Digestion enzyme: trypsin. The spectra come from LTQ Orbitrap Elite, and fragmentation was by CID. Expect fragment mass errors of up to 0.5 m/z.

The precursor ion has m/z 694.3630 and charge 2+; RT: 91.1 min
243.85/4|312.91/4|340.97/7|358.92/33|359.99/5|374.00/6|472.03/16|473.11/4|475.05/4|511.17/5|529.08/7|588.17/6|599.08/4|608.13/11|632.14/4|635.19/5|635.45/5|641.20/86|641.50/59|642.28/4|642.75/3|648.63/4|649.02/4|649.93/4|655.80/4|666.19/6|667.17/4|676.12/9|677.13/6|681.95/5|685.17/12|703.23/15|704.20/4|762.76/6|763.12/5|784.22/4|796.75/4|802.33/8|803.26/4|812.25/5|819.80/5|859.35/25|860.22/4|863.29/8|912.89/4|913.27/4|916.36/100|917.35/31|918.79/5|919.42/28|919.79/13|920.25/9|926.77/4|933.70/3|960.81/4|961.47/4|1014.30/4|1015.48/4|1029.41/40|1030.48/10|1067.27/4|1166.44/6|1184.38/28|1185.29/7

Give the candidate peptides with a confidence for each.
DGWLGGVDLTAVGK
Assignment confidence: high, 99%

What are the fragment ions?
{"340.97": "b3-H2O", "358.92": "b3", "359.99": "b3 M+1", "374.00": "y4", "472.03": "b4", "473.11": "b4 M+1", "475.05": "y5", "511.17": "b5-H2O", "529.08": "b5", "588.17": "y6", "608.13": "y12^2", "703.23": "y7", "704.20": "y7 M+1", "784.22": "y8-H2O", "802.33": "y8", "803.26": "y8 M+1", "859.35": "y9", "860.22": "y9 M+1", "913.27": "b9", "916.36": "y10", "917.35": "y10 M+1", "1014.30": "b10", "1029.41": "y11", "1030.48": "y11 M+1", "1067.27": "b11-H2O", "1166.44": "b12-H2O", "1184.38": "b12", "1185.29": "b12 M+1"}

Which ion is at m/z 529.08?
m/z 529.08, ion b5, the first 5 residues (DGWLG), charge 1+.

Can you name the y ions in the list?
y4, y5, y6, y7, y8, y9, y10, y11 and y12.